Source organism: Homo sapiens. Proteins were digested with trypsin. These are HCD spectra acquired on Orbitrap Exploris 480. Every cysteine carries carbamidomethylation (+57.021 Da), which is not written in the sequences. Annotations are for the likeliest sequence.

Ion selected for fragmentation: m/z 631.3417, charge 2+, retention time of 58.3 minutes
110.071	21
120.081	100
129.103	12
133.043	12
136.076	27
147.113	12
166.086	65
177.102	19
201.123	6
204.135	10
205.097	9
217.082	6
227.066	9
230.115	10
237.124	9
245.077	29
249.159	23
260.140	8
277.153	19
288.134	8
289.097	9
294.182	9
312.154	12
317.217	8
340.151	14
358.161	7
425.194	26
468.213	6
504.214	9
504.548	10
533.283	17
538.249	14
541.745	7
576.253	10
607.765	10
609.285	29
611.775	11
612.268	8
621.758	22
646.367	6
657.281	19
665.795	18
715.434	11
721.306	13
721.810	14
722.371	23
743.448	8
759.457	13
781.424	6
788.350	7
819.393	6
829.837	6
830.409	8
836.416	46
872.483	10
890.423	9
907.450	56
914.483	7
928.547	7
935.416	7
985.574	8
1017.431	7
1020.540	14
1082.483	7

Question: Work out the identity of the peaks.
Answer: y1 = 147.113, y2 = 204.135, y3 = 317.217, y7 = 715.434, y9 = 928.547, b2 = 205.097, y1-18 = 129.103, a2 = 177.102, immonium F = 120.081

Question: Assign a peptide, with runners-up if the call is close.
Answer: GFENVELGVIGK
Estimated confidence: 0.99

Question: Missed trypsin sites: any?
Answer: The peptide contains none.